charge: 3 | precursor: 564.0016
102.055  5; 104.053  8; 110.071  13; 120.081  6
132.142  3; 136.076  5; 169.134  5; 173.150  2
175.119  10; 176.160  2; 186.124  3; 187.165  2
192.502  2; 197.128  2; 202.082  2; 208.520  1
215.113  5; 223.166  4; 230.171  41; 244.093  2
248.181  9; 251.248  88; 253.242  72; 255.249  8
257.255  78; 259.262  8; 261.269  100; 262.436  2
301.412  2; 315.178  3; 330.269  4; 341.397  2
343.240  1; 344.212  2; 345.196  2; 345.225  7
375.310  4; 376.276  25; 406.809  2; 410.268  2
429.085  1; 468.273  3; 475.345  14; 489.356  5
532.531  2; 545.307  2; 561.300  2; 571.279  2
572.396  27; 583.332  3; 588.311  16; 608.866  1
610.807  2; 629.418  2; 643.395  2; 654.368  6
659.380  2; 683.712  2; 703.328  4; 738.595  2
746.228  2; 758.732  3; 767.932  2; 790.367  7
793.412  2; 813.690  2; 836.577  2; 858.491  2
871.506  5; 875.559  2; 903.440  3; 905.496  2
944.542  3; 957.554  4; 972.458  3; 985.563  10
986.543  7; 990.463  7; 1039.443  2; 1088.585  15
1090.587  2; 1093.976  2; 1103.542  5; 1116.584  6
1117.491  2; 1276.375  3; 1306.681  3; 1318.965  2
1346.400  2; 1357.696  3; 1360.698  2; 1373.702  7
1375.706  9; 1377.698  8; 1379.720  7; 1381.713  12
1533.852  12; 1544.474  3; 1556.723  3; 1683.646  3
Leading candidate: (+229.16)-K(+229.16)LSLSDNEIGR
ID confidence: 0.90
Chemical formula: C67[13C]8H130N18[15N]2O23; Mass error: +0.2 ppm; Observed mass: 1688.983 Da
Assigned peaks: [(102.055, "immonium E"), (175.119, "y1"), (215.113, "y2-NH3"), (230.171, "cleaved tag"), (345.225, "y3"), (571.279, "y5-NH3"), (588.311, "y5"), (608.866, "b7^2+"), (703.328, "y6"), (790.367, "y7"), (903.440, "y8"), (972.458, "y9-H2O")]

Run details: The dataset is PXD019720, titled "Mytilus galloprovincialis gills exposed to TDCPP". Taxon: Mytilus galloprovincialis. Recorded for this sample: run type: fraction series; material: gills; mixed conditions: control, solvent control (acetone) and TDCPP 10 µg/L at 7 and 28 days; extract: high pH reversed-phase peptide fraction; fraction: fraction 6. The protease here was trypsin. Recorded on LTQ Orbitrap Elite.